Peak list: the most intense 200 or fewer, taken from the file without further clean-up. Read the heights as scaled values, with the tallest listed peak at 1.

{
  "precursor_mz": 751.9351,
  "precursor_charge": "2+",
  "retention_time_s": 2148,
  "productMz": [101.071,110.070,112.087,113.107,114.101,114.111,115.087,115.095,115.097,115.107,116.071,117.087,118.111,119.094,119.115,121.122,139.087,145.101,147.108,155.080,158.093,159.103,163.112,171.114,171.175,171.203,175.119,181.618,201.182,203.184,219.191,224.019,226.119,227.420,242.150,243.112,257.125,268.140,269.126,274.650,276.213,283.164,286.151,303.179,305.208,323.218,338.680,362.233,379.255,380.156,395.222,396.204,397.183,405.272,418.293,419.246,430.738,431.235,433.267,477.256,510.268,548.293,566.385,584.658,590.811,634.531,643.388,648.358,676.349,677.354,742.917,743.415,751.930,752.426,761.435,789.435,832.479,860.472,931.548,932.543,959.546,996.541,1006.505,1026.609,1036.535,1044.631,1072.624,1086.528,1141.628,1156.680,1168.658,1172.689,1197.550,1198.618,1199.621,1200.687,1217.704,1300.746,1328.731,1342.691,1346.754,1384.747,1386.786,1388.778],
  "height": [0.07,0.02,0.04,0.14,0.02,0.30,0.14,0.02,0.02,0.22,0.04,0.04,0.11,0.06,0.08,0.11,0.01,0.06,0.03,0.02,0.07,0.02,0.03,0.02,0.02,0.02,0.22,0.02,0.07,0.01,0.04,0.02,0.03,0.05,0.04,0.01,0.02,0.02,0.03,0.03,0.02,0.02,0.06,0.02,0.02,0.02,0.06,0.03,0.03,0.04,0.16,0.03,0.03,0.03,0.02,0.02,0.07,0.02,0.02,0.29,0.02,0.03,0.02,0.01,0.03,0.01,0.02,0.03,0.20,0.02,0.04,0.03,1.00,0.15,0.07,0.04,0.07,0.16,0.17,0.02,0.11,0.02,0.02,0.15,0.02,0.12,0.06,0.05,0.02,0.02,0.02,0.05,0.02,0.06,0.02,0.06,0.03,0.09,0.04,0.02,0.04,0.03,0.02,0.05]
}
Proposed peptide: [iTRAQ8plex]-D[Carbamidomethyl]AQIAVLQQR (strong)
PTMs: an iTRAQ 8-plex tag on the N-terminus and carbamidomethylation on D1
Elemental formula: C57[13C]7H111N20[15N]O20
Error: +2.5 ppm
Observed mass: 1501.856 Da
Order not fixed by the main ion series: none
Peak assignments:
- y1, 175.12
- y2, 303.18
- y5, 643.39
- y9, 1026.61
- b1, 477.26
- b2, 548.29
- b3, 676.35
- b4, 789.44
- b5, 860.47
- b6, 959.55
- b7, 1072.62
- b8, 1200.69
- b9, 1328.73
- y1-17, 158.09
- y2-17, 286.15
- a3, 648.36
- a5, 832.48
- a6, 931.55
- a7, 1044.63
- a8, 1172.69
- a9, 1300.75
- prec-18^2+, 742.92
- prec^2+, 751.93
- imm Q, 101.07
- imm R-17, 112.09
- intact tag, 305.21
- tag reporter, 113.11
- tag reporter, 114.11
- tag reporter, 115.11
- tag reporter, 118.11
- tag reporter, 119.12
- tag reporter, 121.12
- b3 iso1, 677.35
- prec-18^2+ iso1, 743.42
- prec^2+ iso1, 752.43
- a6 iso1, 932.54

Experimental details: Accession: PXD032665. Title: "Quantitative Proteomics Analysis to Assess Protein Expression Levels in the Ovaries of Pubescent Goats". Species of origin: Capra hircus. Conditions of this sample: strain: Anhui white goat; material: ovary; itraq mix: prepubertal and pubertal ovaries. Proteolytic enzyme: trypsin. The instrument in this experiment was Q Exactive HF.